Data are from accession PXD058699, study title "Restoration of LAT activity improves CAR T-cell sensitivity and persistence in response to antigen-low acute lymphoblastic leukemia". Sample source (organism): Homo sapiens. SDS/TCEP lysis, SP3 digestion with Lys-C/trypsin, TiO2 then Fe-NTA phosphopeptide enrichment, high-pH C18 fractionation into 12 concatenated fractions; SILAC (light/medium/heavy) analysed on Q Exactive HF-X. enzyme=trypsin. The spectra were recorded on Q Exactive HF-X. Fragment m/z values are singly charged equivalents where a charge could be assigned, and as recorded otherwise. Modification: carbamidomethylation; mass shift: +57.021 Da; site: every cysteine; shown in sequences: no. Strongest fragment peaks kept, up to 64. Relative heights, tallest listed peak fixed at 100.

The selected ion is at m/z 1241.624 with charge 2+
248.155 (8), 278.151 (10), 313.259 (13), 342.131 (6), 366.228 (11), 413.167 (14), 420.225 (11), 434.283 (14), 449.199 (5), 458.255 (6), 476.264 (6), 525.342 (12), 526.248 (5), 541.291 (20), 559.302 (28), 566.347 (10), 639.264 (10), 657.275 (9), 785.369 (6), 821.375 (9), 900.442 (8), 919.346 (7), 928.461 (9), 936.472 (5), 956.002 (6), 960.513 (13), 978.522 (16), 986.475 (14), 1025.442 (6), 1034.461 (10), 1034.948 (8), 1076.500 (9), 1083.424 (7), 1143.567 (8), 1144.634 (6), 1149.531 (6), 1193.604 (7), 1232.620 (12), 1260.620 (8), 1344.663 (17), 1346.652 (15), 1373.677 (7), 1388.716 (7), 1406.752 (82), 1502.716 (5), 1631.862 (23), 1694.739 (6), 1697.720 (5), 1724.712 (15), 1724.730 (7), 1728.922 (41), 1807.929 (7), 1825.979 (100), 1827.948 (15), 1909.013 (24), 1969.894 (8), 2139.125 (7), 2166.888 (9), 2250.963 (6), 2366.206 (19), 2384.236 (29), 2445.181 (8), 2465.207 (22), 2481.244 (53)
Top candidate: EVDK(+4)T(ph)PPPQPPLISSMDSISQK(+4)
Reliability: good, 90%
Also possible: none close
Modifications: a SILAC label on K4, phosphorylation on T5 and a SILAC label on K22
Elemental formula: C104H165[2H]8N26O39PS
Theoretical neutral mass: 2481.2314 Da
Share of listed intensity explained: 48%
Organism: Homo sapiens
Peak annotations:
m/z 248.155: int(DK(+4))
m/z 366.228: y3
m/z 420.225: int(PPPQ)
m/z 458.255: b4-H2O
m/z 476.264: b4
m/z 559.302: b5-H3PO4
m/z 566.347: y5
m/z 639.264: b5-H2O
m/z 657.275: b5
m/z 978.522: b9-H3PO4
m/z 986.475: y9
m/z 1076.500: b9
m/z 1232.620: precursor-H2O^2
m/z 1388.716: y13-H2O
m/z 1406.752: y13
m/z 1631.862: y15
m/z 1728.922: y16
m/z 1807.929: y17-H2O
m/z 1825.979: y17
m/z 1909.013: y18-H3PO4
m/z 2139.125: y19